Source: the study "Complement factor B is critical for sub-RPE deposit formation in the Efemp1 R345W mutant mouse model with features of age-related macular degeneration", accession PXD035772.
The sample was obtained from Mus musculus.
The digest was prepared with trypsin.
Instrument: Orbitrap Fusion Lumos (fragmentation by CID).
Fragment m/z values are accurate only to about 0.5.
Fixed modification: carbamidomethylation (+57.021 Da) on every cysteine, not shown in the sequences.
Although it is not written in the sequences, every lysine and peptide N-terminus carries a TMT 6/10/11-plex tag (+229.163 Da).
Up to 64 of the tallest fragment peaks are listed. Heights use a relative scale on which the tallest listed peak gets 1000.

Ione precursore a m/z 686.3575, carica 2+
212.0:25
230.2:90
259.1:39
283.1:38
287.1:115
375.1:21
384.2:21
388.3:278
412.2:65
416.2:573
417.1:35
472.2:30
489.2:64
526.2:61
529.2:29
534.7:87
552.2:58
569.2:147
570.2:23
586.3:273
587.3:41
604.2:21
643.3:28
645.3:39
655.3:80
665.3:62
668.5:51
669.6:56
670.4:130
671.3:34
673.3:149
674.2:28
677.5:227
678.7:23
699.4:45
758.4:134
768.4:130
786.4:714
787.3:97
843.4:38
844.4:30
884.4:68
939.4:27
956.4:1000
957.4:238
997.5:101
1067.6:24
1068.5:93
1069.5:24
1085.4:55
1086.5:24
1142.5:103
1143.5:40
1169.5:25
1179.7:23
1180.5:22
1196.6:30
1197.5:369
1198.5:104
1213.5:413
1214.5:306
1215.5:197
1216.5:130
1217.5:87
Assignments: y_9 956.4, y_7 786.4, b_2 416.2, b_10 1197.5, a_2 388.3, b_4 or y_5 586.3, y_9 M+1 957.4, p-H2O²⁺ 677.5, b_5 673.3, y_5-NH3 or b_4-NH3 569.2, a_6 758.4, b_6-H2O or y_7-H2O 768.4, b_1 287.1, b_10 M+1 1198.5, b_8 997.5, y_7 M+1 787.3, b_9 1068.5, b_5-H2O 655.3, y_4 489.2, y_10 1085.4, y_6 699.4, a_5 645.3, a_1 259.1, y_8 843.4, b_2 M+1 417.1, y_4-NH3 472.2, b_3 529.2, b_5 M+1 674.2, y_9-NH3 939.4, b_9 M+1 1069.5, y_10-H2O 1067.6, y_10 M+1 1086.5, b_10-H2O 1179.7, y_3 375.1
Rank 1: GEP[+15.9949]GSLPNAER
How sure: 0.25
Close rivals: none of these (prob. 0.75)
Measured neutral mass: 1370.700 Da